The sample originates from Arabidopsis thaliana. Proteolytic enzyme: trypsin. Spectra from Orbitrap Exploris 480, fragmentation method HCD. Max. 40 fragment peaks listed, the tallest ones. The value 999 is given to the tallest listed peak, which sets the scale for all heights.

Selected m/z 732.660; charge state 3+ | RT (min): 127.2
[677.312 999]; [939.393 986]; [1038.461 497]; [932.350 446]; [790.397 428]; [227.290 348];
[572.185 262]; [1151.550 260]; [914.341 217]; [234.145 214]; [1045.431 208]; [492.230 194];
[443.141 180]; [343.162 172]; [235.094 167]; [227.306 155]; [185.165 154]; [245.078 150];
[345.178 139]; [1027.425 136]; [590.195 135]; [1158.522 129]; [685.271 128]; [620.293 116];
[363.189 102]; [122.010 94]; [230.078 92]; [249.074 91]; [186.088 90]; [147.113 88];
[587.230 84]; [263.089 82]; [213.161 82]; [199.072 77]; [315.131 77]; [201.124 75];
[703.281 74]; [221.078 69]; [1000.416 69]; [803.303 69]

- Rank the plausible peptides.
    ESEDELNDLLVC(mmts)LGQEESK (confidence 99%)

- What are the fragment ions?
  * 147.11 = y1
* 185.17 = internal-LV-28
* 186.09 = internal-GQ
* 199.07 = b2-18
* 213.16 = internal-LV
* 221.08 = internal-VC(mmts)-28
* 230.08 = internal-ND
* 234.15 = y2
* 235.09 = internal-C(mmts)L-28
* 245.08 = internal-ED
* 249.07 = internal-VC(mmts)
* 263.09 = internal-C(mmts)L
* 315.13 = internal-GQE
* 343.16 = internal-LND
* 345.18 = y3-18
* 363.19 = y3
* 443.14 = b4-18
* 492.23 = y4
* 572.19 = b5-18
* 590.20 = b5
* 620.29 = y5
* 677.31 = y6
* 685.27 = b6-18
* 703.28 = b6
* 790.40 = y7
* 914.34 = b8-18
* 932.35 = b8
* 939.39 = y8
* 1027.43 = b9-18
* 1038.46 = y9
* 1045.43 = b9
* 1151.55 = y10
* 1158.52 = b10

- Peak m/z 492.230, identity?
  Assignment for m/z 492.230: y4, i.e. the last 4 residues (EESK), charge 1+.

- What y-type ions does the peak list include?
  y1, y2, y3, y4, y5, y6, y7, y8, y9 and y10.

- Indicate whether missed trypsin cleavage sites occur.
  Count: 0.